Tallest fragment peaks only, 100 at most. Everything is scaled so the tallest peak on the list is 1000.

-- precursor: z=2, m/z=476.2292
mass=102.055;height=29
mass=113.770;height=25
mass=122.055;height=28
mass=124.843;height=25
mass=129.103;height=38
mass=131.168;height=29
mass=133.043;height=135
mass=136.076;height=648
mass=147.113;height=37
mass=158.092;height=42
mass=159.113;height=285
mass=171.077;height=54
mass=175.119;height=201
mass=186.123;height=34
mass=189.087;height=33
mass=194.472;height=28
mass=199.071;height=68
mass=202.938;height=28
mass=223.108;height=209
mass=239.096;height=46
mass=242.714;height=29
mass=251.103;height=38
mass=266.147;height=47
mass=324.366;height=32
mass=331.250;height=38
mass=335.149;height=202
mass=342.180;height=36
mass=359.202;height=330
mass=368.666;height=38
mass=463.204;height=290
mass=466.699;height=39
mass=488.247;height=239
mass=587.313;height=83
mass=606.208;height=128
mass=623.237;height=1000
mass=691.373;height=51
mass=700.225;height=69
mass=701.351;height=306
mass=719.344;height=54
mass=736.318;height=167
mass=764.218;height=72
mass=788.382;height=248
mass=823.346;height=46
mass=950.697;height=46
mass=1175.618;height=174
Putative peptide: YSNVEPSR, confident
Molecular formula: C40H62N12O15
Error: -2.0 ppm
Bond coverage: 6 of 7
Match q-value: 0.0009
Residues the ladder does not order: P6-S7
Ions assigned:
m/z 175.119: y1
m/z 359.202: y3
m/z 488.247: y4
m/z 587.313: y5
m/z 701.351: y6
m/z 788.382: y7
m/z 251.103: b2
m/z 158.092: y1-NH3
m/z 342.180: y3-NH3
m/z 223.108: a2
m/z 102.055: imm(E)
m/z 136.076: imm(Y)

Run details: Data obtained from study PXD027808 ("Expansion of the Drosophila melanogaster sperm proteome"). Species sampled: Drosophila melanogaster. Experimental condition: strain: w1118; material: sperm from seminal vesicles; time: 7 days old; medium: cornmeal medium. The protease here was trypsin. Data acquired on Q Exactive.